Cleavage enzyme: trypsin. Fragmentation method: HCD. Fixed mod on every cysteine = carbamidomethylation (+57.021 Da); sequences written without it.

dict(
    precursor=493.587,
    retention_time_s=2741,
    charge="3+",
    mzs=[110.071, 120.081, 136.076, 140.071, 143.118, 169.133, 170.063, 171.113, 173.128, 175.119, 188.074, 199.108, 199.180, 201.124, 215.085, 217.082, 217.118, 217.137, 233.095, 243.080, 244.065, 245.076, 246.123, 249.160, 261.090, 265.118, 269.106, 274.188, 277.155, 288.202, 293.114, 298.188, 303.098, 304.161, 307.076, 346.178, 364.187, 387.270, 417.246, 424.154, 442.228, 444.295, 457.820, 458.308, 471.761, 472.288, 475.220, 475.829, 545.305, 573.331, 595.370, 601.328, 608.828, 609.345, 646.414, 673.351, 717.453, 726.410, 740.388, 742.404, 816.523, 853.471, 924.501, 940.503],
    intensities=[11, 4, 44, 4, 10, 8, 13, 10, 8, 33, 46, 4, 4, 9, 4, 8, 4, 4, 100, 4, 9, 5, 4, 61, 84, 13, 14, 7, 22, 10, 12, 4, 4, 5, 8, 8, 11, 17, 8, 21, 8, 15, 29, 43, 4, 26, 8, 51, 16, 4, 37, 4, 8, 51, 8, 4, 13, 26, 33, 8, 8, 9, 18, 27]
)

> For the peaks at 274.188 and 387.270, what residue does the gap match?
The two peaks differ by 113.082; this matches leucine or isoleucine (L/I), residue mass 113.084.

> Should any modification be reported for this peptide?
Yes, it has oxidation on M7.

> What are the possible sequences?
MEYLSLM[Oxidation]HAIVR, probability 99%

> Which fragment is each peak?
y1 +R = 175.119 | y2 +V = 274.188 | y3 +I = 387.270 | y4 +A = 458.308 | y5 +H = 595.370 | y5²⁺ = 298.188 | y6 +M[Oxidation] = 742.404 | y8²⁺ +SL = 471.761 | b2 +ME = 261.090 | b3 +Y = 424.154 | y8-H2O = 924.501 | y10-NH3²⁺ = 601.328 | b2-H2O = 243.080 | a2 = 233.095 | internal YLS-H2O = 346.178 | internal YLS = 364.187 | immonium H = 110.071 | immonium Y = 136.076